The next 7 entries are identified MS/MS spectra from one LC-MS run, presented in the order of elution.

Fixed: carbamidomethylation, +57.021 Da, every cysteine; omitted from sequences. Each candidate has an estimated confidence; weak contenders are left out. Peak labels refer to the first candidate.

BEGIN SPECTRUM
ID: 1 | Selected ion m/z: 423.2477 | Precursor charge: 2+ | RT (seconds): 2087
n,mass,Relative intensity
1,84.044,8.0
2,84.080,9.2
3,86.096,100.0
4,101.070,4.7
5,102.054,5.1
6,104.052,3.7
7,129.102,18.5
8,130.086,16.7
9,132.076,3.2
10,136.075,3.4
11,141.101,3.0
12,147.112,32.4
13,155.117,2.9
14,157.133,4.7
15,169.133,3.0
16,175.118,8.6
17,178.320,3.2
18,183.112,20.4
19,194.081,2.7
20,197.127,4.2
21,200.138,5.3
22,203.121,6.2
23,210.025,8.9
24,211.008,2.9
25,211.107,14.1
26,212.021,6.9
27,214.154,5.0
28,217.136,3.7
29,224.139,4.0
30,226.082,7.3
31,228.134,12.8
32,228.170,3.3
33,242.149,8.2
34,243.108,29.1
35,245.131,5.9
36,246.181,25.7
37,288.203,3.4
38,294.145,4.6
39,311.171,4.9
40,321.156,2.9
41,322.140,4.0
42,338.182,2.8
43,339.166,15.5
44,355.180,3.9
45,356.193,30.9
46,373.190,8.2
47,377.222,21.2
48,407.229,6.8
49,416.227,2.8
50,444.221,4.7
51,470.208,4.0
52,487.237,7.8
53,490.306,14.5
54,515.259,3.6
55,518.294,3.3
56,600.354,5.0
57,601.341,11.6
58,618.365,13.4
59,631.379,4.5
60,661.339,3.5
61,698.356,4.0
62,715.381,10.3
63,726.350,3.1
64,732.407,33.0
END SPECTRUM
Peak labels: 147.112 y1 +K, 246.181 y2 +V, 377.222 y3 +M, 490.306 y4 +L, 618.365 y5 +Q, 732.407 y6 +N, 228.134 b2 +LN, 356.193 b3 +Q, 129.102 y1-18, 130.086 y1-17, 228.170 y2-18, 601.341 y5-17, 715.381 y6-17, 211.107 b2-17, 338.182 b3-18, 339.166 b3-17, 200.138 a2, 214.154 int(QL-28), 217.136 int(LM-28), 242.149 int(QL), 243.108 int(NQ), 245.131 int(LM), 373.190 int(QLM), 487.237 int(NQLM), 84.044 Imm-Q-17, 84.080 Imm-K-17, 86.096 Imm-L/I, 101.070 Imm-Q, 104.052 Imm-M
Putative IDs:
#1 LNQLMVK, very strong, 99%
Mods: none | Molecular formula: C37H68N10O10S | Matched intensity: 74%

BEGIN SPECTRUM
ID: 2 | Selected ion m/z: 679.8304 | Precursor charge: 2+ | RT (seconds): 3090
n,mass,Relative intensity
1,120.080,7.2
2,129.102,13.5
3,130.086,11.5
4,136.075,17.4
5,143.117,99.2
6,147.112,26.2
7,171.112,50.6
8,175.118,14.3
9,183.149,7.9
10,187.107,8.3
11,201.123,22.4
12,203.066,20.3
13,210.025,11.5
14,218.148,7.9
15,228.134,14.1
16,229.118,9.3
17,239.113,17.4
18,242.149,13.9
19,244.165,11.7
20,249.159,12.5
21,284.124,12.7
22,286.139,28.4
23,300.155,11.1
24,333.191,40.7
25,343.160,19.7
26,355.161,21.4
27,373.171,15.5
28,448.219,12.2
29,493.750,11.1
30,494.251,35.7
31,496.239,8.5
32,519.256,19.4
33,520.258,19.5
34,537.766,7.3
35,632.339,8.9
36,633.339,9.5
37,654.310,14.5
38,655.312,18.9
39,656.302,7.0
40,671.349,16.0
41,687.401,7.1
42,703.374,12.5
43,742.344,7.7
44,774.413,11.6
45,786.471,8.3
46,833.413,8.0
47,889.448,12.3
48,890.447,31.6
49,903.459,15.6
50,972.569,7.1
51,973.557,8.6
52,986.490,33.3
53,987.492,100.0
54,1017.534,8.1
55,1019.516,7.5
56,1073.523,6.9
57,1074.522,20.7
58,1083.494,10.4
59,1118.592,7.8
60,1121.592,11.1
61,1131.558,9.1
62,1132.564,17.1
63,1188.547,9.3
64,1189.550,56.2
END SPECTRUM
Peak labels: 147.112 y1 +K, 333.191 y2 +W, 448.219 y3 +D, 519.256 y4 +A, 632.339 y5 +I, 703.374 y6 +A, 889.448 y8 +GE, 986.490 y9 +P, 493.750 y9^2+, 1073.523 y10 +S, 1188.547 y11 +D, 171.112 b2 +AV, 286.139 b3 +D, 373.171 b4 +S, 129.102 y1-18, 130.086 y1-17, 355.161 b4-18, 143.117 a2, 284.124 int(PGE), 300.155 int(IAD)
Putative IDs:
#1 AVDSPGEAIADWK, very strong, 99%
Mods: none | Molecular formula: C60H91N15O21 | Matched intensity: 39%

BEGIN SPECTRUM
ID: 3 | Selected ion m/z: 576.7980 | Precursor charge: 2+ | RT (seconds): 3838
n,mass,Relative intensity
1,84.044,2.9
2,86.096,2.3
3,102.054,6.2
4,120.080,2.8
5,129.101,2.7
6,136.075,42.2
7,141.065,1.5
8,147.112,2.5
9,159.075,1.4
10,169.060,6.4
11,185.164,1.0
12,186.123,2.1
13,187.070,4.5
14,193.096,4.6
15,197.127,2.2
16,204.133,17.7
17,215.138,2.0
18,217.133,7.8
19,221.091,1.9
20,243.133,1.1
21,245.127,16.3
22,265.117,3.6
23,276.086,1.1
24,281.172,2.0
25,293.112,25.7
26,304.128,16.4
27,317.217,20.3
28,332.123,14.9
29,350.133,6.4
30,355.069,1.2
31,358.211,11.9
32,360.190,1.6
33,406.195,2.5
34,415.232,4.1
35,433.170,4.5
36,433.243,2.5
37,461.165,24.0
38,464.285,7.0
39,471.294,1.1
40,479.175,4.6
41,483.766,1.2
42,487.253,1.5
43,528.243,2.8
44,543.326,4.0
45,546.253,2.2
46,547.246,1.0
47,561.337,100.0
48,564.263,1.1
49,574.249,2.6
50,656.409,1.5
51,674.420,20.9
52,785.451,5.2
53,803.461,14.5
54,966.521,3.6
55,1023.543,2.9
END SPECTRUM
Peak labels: 147.112 y1 +K, 204.133 y2 +G, 317.217 y3 +L, 464.285 y4 +F, 561.337 y5 +P, 281.172 y5^2+, 674.420 y6 +I, 803.461 y7 +E, 966.521 y8 +Y, 483.766 y8^2+, 1023.543 y9 +G, 187.070 b2 +EG, 350.133 b3 +Y, 479.175 b4 +E, 129.101 y1-18, 186.123 y2-18, 785.451 y7-18, 169.060 b2-18, 332.123 b3-18, 461.165 b4-18, 574.249 b5-18, 102.054 a1, 159.075 a2, 193.096 int(GY-28), 215.138 int(EI-28), 217.133 int(PF-28), 221.091 int(GY), 243.133 int(EI), 245.127 int(PF), 265.117 int(YE-28), 293.112 int(YE), 358.211 int(IPF), 406.195 int(YEI), 415.232 int(PFLG), 471.294 int(IPFL), 487.253 int(EIPF), 84.044 Imm-E-18, 86.096 Imm-L/I, 120.080 Imm-F, 136.075 Imm-Y
Putative IDs:
#1 EGYEIPFLGK, very strong, 99%
Mods: none | Molecular formula: C55H81N11O16 | Matched intensity: 90%

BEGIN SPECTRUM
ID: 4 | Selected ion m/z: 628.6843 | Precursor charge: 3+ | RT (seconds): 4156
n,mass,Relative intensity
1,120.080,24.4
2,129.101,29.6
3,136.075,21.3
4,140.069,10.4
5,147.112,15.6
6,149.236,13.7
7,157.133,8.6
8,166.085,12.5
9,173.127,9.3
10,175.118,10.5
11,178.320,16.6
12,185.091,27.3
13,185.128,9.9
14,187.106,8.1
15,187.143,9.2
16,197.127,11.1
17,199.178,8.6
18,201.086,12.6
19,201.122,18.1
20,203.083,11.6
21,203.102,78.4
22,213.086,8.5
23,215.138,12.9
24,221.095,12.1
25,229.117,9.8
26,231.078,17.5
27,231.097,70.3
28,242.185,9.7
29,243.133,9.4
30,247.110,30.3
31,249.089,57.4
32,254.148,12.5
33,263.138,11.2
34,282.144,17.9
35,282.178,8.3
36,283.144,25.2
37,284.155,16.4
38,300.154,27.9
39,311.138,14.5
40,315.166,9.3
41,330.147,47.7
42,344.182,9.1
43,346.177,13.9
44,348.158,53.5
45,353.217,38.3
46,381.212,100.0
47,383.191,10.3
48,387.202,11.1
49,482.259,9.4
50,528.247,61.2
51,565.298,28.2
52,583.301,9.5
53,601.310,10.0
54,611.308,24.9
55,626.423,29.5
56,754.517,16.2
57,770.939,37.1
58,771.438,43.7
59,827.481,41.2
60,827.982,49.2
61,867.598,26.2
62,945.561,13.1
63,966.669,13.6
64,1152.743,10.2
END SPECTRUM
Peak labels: 147.112 y1 +K, 626.423 y6, 754.517 y7 +K, 867.598 y8 +I, 966.669 y9 +V, 1152.743 y10 +W, 770.939 y14^2+, 827.481 y15^2+ +I, 231.097 b2 +TE, 344.182 b3 +I, 129.101 y1-18, 213.086 b2-18, 383.191 b4-18, 203.102 a2, 282.144 int(EIG-18), 300.154 int(EIG), 387.202 int(TWV), 771.438 y14^2+ 13C, 827.982 y15^2+ 13C
Putative IDs:
#1 TEIGDDTWVIKPGLLVK, very strong, 99%
Mods: none | Molecular formula: C87H142N20O26 | Matched intensity: 37%

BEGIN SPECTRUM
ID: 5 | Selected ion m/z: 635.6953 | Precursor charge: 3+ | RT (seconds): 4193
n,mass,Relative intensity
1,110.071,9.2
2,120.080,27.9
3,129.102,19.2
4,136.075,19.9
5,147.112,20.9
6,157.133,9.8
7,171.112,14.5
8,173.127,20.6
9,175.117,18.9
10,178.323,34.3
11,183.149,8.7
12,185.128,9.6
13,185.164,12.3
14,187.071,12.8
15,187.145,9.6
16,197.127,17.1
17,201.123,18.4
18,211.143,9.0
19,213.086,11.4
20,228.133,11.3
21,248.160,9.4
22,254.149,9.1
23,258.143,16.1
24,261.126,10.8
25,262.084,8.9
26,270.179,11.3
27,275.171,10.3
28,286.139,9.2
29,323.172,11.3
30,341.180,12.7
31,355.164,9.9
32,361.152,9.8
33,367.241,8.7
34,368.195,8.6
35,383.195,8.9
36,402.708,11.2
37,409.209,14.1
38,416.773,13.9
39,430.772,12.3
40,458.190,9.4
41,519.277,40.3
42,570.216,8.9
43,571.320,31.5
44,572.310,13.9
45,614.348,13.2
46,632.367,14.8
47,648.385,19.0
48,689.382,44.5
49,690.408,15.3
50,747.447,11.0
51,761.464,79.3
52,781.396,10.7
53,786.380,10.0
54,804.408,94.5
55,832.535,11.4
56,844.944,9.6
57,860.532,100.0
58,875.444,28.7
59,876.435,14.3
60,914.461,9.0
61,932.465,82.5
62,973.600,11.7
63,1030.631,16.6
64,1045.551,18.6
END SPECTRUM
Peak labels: 147.112 y1 +K, 248.160 y2 +T, 519.277 y5 +GDV, 632.367 y6 +L, 689.382 y7 +G, 804.408 y8 +D, 402.708 y8^2+, 875.444 y9 +A, 932.465 y10 +G, 1045.551 y11 +L, 171.112 b2 +IG, 270.179 b3 +V, 761.464 b8, 860.532 b9 +V, 430.772 b9^2+, 1030.631 b11 +LG, 129.102 y1-18, 614.348 y6-18, 914.461 y10-18, 832.535 a9, 157.133 int(LA-28), 173.127 int(VT-28), 185.128 int(LA), 187.071 int(AD), 201.123 int(VT), 228.133 int(GLG), 286.139 int(DGL), 110.071 Imm-H
Putative IDs:
#1 IGVIHGLAVLGADGLGDVTK, very strong, 98%
Mods: none | Molecular formula: C85H145N23O26 | Matched intensity: 61%

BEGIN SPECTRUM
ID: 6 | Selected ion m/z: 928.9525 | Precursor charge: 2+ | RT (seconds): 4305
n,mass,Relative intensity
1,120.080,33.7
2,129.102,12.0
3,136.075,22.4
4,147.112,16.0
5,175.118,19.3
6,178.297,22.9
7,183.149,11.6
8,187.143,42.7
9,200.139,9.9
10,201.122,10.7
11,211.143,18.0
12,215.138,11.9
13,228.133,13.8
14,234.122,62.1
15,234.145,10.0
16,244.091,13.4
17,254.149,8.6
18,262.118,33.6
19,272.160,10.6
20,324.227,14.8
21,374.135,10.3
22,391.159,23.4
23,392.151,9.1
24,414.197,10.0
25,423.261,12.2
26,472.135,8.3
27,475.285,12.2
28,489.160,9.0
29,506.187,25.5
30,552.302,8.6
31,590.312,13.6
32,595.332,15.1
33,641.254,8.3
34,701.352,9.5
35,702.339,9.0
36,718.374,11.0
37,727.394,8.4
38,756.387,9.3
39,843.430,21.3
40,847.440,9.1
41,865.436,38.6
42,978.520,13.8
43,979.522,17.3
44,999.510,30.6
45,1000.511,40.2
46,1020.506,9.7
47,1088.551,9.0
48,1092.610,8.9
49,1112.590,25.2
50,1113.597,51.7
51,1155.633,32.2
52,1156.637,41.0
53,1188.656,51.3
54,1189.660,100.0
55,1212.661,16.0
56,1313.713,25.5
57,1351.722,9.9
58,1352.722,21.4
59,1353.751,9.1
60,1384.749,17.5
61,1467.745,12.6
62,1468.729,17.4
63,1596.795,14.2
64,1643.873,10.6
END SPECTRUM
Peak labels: 147.112 y1 +K, 234.145 y2 +S, 475.285 y4 +QL, 590.312 y5 +D, 718.374 y6 +Q, 865.436 y7 +F, 978.520 y8 +I, 1188.656 y10 +PL, 1351.722 y11 +Y, 262.118 b2 +NF, 391.159 b3 +E, 506.187 b4 +D, 129.102 y1-18, 374.135 b3-17, 489.160 b4-17, 234.122 a2, 324.227 int(PLI), 120.080 Imm-F, 136.075 Imm-Y
Putative IDs:
#1 NFEDYPLIFQDQLSK, very strong, 99%
Mods: none | Molecular formula: C86H125N19O27 | Matched intensity: 33%

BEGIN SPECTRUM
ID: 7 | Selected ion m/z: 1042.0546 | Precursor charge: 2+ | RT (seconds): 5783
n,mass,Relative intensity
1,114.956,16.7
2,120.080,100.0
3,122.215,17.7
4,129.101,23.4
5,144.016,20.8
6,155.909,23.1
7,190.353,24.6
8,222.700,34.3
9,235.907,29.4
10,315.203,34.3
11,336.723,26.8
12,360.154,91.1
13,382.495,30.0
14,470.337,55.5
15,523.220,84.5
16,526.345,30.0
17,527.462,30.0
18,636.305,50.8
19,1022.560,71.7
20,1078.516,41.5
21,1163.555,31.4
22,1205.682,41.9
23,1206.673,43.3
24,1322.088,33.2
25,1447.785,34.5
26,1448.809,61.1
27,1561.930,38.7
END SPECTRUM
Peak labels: 470.337 y4, 1205.682 y11, 360.154 b3 +DPF, 523.220 b4 +Y, 636.305 b5 +I, 120.080 Imm-F
Putative IDs:
#1 DPFYILEALDGHLEPILK, strong, 90%
Mods: none | Molecular formula: C99H151N21O28 | Matched intensity: 38%

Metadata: Biological source: Methanococcus maripaludis. Strep-tagged bait proteins purified on Strep-Tactin resin; bait-containing fractions combined and processed (some as gel bands); LC-MS/MS on Orbitrap Fusion Lumos. Sample details: material: Strep-Tactin affinity-purified protein complexes. Digestion: trypsin. MS instrument: Orbitrap Fusion Lumos.